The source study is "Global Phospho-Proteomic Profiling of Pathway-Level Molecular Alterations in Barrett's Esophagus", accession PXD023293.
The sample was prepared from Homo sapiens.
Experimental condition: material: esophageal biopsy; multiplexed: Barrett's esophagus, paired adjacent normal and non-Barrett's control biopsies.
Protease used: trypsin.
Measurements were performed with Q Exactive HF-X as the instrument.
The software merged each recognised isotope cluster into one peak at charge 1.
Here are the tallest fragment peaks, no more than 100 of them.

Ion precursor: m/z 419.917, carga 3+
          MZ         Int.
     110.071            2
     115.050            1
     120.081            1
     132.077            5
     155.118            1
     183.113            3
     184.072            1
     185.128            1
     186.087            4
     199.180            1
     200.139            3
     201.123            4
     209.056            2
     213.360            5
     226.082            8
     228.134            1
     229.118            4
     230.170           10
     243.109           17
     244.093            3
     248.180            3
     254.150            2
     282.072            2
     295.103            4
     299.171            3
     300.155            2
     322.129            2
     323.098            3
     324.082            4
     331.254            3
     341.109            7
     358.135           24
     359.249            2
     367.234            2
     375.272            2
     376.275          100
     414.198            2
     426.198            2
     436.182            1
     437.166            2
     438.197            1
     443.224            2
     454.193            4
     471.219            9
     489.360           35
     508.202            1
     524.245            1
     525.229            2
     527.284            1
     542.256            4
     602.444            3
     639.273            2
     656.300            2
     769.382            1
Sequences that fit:
1) NQDLANLIK[+229.1629] (99%)
Modifications: a TMT 6/10/11-plex tag on K9
Formula: C52[13C]4H97N14[15N]O17
Share of listed intensity explained: 81%
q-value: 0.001
Protein: Sciellin (SCEL, O95171)
Position in protein: 505-513
Observed mass: 1256.729 Da
Fragment matches: 185.13 = internal-LA, 186.09 = internal-AN, 200.14 = internal-NL-CO, 201.12 = internal-DL-CO, 226.08 = b2-NH3, 228.13 = internal-NL, 229.12 = internal-DL, 230.17 = intact tag, 243.11 = b2, 244.09 = internal-QD, 299.17 = internal-LAN, 300.16 = internal-DLA, 341.11 = b3-NH3, 358.14 = b3, 359.25 = y1-NH3, 376.28 = y1, 414.20 = internal-DLAN, 443.22 = a4, 454.19 = b4-NH3, 471.22 = b4, 489.36 = y2, 524.25 = b5-H2O, 525.23 = b5-NH3, 542.26 = b5, 602.44 = y3, 639.27 = b6-NH3, 656.30 = b6, 769.38 = b7